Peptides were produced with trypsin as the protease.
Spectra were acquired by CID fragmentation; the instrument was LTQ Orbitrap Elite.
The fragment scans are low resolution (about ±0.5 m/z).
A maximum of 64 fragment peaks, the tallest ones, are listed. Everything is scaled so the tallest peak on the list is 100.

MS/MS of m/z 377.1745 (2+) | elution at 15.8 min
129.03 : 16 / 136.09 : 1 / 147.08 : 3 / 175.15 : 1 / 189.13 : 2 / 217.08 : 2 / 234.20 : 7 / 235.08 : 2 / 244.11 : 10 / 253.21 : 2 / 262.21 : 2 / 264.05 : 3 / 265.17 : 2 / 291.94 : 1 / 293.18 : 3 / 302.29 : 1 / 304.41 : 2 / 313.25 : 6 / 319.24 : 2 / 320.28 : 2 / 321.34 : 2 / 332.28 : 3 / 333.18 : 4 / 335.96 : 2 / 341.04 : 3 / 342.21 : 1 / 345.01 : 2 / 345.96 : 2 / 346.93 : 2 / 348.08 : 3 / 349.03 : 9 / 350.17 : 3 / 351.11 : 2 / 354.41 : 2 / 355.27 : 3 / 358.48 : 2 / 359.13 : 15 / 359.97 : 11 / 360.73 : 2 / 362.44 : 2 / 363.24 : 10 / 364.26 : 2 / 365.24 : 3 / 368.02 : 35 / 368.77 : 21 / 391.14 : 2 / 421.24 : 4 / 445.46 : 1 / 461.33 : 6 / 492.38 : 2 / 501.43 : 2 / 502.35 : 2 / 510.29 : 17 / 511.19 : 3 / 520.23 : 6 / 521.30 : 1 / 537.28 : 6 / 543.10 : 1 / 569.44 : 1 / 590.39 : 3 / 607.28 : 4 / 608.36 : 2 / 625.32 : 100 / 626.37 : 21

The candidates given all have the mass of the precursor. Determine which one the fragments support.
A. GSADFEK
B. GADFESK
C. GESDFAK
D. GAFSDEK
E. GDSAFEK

Answer: B

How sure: almost certain
Identified fragments:
b2: 129.03
y1: 147.08
y2: 234.20
b3: 244.11
y6++: 349.03
y3: 363.24
y3 iso1: 364.26
parent-H2O++: 368.02
y4: 510.29
y4 iso1: 511.19
b5: 520.23
b5 iso1: 521.30
y5: 625.32
y5 iso1: 626.37